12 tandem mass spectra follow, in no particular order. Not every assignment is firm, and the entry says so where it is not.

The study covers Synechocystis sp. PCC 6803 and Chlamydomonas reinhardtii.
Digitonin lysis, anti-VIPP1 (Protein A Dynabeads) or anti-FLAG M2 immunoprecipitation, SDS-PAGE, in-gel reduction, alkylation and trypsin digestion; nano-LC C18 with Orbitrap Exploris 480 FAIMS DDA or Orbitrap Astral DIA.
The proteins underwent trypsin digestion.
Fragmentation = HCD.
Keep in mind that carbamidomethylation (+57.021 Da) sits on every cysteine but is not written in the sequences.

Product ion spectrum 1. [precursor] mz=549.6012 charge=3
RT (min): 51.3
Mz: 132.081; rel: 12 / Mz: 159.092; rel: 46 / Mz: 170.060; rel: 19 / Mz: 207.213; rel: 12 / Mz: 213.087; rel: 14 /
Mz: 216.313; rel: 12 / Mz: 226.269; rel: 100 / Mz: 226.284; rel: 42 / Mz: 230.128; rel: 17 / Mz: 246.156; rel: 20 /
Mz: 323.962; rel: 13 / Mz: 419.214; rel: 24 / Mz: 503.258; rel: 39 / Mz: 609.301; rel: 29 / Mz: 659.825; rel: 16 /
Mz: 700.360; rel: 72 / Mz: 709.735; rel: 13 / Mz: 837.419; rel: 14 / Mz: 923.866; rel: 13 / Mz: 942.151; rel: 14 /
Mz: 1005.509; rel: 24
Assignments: 246.156 [y2] | 700.360 [y6] | 837.419 [y7] | 419.214 [y7++] | 1005.509 [y9] | 503.258 [y9++] | 609.301 [y11++] | 659.825 [y12++] | 230.128 [a2] | 213.087 [int. PD] | 159.092 [W immonium]
Best candidate: WAATPDPAHPEVEAR 0.90
Modified residues: none; Measured neutral mass: 1645.782 Da

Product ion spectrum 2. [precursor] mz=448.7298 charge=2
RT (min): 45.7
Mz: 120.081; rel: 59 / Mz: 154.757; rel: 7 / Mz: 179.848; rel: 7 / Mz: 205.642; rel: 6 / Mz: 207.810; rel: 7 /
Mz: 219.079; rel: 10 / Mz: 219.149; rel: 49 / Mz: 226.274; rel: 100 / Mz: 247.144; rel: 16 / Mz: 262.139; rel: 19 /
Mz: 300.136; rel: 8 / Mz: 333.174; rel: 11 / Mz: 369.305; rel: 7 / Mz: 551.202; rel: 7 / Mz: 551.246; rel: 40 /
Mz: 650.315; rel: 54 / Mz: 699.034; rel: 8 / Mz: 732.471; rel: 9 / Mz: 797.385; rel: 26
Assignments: 262.139 [y2] | 333.174 [y3] | 551.246 [y5] | 650.315 [y6] | 797.385 [y7] | 247.144 [b2] | 219.149 [a2] | 219.079 [int. SM] | 120.081 [F immonium]
Best candidate: VFVSMADK 0.99
Modified residues: none; Measured neutral mass: 895.445 Da

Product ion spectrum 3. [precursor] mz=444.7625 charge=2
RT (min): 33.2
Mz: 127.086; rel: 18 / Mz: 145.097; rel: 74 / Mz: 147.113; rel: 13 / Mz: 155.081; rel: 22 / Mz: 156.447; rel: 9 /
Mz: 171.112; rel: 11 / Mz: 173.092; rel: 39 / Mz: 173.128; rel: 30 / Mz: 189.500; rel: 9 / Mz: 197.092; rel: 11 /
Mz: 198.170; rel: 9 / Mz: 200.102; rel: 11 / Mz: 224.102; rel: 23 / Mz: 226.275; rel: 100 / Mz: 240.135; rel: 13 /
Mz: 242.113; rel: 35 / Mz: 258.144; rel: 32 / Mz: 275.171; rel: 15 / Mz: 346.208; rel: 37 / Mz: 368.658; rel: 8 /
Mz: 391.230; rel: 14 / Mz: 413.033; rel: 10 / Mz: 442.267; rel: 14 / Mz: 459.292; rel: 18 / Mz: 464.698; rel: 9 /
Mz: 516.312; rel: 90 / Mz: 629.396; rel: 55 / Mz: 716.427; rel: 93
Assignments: 147.113 [y1] | 275.171 [y2] | 346.208 [y3] | 459.292 [y4] | 516.312 [y5] | 629.396 [y6] | 716.427 [y7] | 173.092 [b2] | 258.144 [y2-NH3] | 442.267 [y4-NH3] | 155.081 [b2-H2O] | 242.113 [b3-H2O] | 145.097 [a2] | 171.112 [int. LG] | 200.102 [int. AQ]
Best candidate: ATSLGLAQK 0.99
Modified residues: none; Measured neutral mass: 887.510 Da

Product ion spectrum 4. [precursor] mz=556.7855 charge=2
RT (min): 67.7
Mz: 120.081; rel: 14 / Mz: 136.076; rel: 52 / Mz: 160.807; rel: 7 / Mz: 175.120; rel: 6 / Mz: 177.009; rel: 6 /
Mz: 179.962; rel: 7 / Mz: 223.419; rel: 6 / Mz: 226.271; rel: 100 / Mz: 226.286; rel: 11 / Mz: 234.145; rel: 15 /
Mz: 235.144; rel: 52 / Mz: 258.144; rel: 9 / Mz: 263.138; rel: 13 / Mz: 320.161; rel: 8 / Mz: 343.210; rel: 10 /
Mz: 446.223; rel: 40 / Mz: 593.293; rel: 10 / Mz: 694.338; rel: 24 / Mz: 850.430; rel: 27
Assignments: 234.145 [y2] | 446.223 [y4] | 593.293 [y5] | 694.338 [y6] | 850.430 [y8] | 263.138 [b2] | 320.161 [b3] | 235.144 [a2] | 258.144 [int. GVT] | 120.081 [F immonium] | 136.076 [Y immonium]
Best candidate: VYGVTFPDSK 0.99
Modified residues: none; Measured neutral mass: 1111.556 Da

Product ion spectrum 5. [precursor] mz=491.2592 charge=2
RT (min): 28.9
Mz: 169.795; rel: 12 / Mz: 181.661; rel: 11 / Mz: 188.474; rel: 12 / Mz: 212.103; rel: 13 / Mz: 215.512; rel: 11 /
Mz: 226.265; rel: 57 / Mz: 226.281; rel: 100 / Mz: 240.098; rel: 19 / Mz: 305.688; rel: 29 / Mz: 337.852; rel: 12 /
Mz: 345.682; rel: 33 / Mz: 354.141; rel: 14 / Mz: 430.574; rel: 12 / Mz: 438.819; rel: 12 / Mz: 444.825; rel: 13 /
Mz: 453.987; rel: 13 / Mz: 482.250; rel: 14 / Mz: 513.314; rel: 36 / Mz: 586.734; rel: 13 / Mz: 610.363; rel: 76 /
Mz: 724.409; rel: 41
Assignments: 513.314 [y5] | 610.363 [y6] | 305.688 [y6++] | 724.409 [y7] | 240.098 [b2-H2O] | 354.141 [b3-H2O] | 482.250 [precursor-H2O++] | 212.103 [int. NP]
Best candidate: QENPPLAGR 0.90
Modified residues: none; Measured neutral mass: 980.504 Da

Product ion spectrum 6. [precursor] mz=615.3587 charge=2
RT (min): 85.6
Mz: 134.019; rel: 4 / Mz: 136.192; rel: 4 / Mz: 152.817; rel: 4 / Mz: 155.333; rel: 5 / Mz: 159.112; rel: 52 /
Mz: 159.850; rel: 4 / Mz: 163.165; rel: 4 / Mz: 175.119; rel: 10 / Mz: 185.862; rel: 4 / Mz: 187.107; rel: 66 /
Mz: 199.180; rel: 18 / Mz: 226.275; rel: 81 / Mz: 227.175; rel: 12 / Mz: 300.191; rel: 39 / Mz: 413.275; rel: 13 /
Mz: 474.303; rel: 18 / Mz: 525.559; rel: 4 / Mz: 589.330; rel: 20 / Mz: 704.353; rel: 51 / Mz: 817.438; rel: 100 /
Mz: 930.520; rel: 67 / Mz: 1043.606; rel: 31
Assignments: 175.119 [y1] | 474.303 [y4] | 589.330 [y5] | 704.353 [y6] | 817.438 [y7] | 930.520 [y8] | 1043.606 [y9] | 187.107 [b2] | 300.191 [b3] | 413.275 [b4] | 159.112 [a2] | 199.180 [int. LL-CO] | 227.175 [int. LL]
Best candidate: SVLLIDDSIVR 0.99
Modified residues: none; Measured neutral mass: 1228.703 Da

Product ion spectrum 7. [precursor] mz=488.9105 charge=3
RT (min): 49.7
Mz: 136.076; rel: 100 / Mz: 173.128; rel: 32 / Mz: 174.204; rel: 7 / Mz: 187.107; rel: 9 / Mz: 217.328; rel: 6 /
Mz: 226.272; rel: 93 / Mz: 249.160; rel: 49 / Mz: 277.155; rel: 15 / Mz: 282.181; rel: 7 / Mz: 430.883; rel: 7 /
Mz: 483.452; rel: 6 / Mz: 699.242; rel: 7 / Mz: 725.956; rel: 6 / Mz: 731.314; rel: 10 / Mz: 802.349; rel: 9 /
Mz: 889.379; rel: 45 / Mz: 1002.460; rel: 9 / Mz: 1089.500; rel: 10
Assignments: 731.314 [y6] | 802.349 [y7] | 889.379 [y8] | 1002.460 [y9] | 1089.500 [y10] | 277.155 [b2] | 249.160 [a2] | 187.107 [int. VS] | 136.076 [Y immonium]
Best candidate: YLVSLSACDHTAK 0.99
Modified residues: only the fixed ones; Measured neutral mass: 1463.710 Da

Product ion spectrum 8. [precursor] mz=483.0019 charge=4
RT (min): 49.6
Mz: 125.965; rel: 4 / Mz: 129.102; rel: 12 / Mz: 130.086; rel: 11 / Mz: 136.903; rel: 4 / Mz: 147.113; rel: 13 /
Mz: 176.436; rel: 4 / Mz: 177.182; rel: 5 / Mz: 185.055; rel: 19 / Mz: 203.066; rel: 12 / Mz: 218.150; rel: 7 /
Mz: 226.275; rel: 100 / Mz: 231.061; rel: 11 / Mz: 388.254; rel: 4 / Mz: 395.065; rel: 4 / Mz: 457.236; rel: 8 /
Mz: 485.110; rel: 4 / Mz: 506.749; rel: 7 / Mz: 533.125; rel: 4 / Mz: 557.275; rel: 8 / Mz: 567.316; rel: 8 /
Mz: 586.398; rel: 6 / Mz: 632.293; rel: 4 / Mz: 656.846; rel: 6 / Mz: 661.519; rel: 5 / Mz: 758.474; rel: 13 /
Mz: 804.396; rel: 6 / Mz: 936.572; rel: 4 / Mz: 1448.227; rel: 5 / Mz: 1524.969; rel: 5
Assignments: 147.113 [y1] | 218.150 [y2] | 388.254 [y4] | 758.474 [y8] | 231.061 [b2] | 129.102 [y1-H2O] | 130.086 [y1-NH3] | 203.066 [a2]
Best candidate: DDGSSVRPYGHATVVGLAK 0.90
Modified residues: none; Measured neutral mass: 1927.978 Da

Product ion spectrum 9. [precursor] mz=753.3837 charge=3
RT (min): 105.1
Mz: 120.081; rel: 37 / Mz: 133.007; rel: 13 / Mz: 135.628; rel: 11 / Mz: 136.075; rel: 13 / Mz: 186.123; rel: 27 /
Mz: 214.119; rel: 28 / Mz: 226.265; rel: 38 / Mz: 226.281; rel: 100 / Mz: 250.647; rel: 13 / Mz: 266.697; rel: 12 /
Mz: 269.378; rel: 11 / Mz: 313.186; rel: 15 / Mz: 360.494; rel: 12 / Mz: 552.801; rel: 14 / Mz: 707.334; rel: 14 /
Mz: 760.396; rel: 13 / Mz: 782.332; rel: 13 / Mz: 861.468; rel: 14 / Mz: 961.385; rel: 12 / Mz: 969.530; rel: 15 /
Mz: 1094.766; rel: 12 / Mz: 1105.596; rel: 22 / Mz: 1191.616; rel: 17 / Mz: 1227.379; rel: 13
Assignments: 552.801 [y10++] | 1191.616 [y11] | 214.119 [b2] | 313.186 [b3] | 186.123 [a2] | 120.081 [F immonium] | 136.075 [Y immonium]
Best candidate: NVVTQTNYFSPFEGELLATK 0.60
Measured neutral mass: 2257.129 Da

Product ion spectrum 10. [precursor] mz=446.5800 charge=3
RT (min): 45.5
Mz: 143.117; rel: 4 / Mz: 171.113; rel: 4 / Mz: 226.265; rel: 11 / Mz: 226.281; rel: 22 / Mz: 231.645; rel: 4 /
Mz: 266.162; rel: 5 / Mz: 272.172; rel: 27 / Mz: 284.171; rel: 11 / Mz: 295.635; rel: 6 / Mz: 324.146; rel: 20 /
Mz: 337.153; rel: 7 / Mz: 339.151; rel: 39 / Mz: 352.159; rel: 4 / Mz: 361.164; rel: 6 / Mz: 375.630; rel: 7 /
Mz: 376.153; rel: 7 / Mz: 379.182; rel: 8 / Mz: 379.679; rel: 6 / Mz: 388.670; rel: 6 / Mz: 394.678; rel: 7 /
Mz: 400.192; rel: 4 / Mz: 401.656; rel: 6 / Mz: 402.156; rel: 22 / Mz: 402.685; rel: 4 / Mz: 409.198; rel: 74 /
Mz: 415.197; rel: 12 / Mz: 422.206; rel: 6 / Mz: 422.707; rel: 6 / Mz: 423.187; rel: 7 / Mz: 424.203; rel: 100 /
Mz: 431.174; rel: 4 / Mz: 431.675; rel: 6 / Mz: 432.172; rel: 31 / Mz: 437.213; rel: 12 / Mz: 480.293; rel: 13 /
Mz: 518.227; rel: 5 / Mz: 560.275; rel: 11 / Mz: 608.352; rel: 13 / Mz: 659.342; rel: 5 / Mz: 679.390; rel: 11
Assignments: 284.171 [y2] | 480.293 [y4] | 608.352 [y6] | 679.390 [y7] | 376.153 [b3] | 560.275 [b5] | 659.342 [b6] | 266.162 [y2-H2O]
Best candidate: LM[+15.9949]DLAVAGAPVHK 0.90
Modified residues: oxidation on M2; Measured neutral mass: 1336.718 Da

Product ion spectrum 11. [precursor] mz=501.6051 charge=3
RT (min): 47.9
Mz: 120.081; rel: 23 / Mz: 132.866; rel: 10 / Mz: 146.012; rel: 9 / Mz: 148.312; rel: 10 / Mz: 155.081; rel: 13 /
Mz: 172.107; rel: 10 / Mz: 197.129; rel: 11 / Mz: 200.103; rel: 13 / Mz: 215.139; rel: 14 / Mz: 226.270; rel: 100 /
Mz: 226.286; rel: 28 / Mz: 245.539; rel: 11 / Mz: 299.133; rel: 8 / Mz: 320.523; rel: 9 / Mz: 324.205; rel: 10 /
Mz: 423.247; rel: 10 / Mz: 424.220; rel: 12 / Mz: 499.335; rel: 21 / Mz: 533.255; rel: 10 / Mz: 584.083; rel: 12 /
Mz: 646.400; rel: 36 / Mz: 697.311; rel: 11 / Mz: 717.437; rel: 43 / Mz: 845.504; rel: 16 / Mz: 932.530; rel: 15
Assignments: 499.335 [y4] | 646.400 [y5] | 717.437 [y6] | 845.504 [y8] | 423.247 [y8++] | 932.530 [y9] | 200.103 [b2] | 424.220 [b4-H2O] | 697.311 [b7-H2O] | 172.107 [a2] | 120.081 [F immonium]
Best candidate: QAEIESGAAFVRPK 0.90
Modified residues: none; Measured neutral mass: 1501.793 Da

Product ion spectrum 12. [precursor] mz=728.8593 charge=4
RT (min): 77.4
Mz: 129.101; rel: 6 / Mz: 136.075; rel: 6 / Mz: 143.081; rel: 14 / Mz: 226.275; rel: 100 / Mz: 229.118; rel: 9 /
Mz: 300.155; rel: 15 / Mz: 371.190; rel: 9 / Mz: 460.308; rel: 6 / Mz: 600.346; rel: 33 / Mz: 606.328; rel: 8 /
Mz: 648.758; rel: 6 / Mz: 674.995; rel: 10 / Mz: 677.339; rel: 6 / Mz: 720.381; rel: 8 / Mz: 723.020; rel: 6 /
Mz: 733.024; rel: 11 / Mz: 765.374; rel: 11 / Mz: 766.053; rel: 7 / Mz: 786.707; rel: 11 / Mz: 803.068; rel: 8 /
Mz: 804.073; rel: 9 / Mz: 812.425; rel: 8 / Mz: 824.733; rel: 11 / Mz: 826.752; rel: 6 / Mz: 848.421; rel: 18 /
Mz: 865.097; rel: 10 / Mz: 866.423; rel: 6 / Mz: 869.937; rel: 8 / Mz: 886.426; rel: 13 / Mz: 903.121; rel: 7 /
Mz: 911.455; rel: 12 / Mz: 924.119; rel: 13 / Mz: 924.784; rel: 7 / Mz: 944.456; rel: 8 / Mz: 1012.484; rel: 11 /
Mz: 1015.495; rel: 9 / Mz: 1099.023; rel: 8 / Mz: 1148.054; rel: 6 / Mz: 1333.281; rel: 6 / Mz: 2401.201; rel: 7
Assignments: 600.346 [y6] | 812.425 [y8] | 606.328 [y12++] | 720.381 [y14++] | 869.937 [y17++] | 674.995 [y19+++] | 786.707 [y22+++] | 886.426 [y25+++] | 924.119 [y26+++] | 143.081 [b2] | 371.190 [b4] | 300.155 [int. ALD] | 136.075 [Y immonium]
Best candidate: AALDALYTAHM[+15.9949]DSPLDAATRPDPAAVSR 0.90
Modified residues: oxidation on M11; Measured neutral mass: 2911.408 Da